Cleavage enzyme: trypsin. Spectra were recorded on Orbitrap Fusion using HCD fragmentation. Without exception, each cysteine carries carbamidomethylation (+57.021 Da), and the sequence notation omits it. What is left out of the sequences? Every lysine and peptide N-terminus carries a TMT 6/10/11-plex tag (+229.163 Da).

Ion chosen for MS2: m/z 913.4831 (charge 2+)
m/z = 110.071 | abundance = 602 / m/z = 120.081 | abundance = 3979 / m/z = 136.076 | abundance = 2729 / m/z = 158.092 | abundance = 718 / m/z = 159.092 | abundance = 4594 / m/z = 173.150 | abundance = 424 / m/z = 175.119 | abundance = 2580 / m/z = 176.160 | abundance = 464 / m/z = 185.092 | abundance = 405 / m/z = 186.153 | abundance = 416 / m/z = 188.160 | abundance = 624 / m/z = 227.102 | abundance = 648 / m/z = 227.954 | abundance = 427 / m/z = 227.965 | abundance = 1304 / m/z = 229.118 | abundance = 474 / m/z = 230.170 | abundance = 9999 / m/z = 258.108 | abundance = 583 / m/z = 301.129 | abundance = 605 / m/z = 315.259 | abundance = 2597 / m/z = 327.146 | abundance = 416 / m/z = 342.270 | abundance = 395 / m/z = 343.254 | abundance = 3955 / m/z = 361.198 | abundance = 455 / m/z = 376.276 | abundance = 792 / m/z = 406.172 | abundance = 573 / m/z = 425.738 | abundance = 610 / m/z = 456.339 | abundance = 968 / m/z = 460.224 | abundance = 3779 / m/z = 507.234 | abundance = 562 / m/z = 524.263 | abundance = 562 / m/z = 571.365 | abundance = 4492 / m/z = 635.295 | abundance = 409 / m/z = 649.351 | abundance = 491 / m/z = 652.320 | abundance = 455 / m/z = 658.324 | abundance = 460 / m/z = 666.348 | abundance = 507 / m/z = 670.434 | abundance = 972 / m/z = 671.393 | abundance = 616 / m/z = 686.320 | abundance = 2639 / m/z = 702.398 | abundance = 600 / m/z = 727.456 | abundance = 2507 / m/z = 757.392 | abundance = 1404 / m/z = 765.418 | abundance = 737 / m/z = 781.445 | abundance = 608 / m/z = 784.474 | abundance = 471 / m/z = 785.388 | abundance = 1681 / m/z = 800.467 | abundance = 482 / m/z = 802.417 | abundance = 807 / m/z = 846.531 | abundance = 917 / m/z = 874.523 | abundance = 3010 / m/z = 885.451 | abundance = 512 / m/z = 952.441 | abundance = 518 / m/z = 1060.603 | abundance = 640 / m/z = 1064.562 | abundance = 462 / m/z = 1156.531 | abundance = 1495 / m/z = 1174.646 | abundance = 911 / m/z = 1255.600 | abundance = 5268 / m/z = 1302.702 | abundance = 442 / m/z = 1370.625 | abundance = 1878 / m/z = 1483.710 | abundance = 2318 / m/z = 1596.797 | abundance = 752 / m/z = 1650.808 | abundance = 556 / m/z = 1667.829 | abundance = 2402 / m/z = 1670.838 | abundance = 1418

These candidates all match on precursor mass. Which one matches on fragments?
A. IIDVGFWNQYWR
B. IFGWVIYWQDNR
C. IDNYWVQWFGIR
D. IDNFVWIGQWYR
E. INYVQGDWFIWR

Answer: A
Counting the matched b and y ions gives 18 for A, 3 for B, 3 for C, 7 for D and 4 for E.

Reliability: 0.99
Ion assignments:
y1	175.119
y2	361.198
y3	524.263
y4	652.320
y6	952.441
y8	1156.531
y9	1255.600
y10	1370.625
y11	1483.710
b1	343.254
b2	456.339
b3	571.365
b4	670.434
b5	727.456
b6	874.523
b7	1060.603
b8	1174.646
b9	1302.702
y1-NH3	158.092
y3-NH3	507.234
y4-NH3	635.295
a1	315.259
a6	846.531
ID internal	229.118
WN internal	301.129
NQY internal	406.172
Imm-F	120.081
Imm-Y	136.076
Imm-W	159.092
cleaved tag	230.170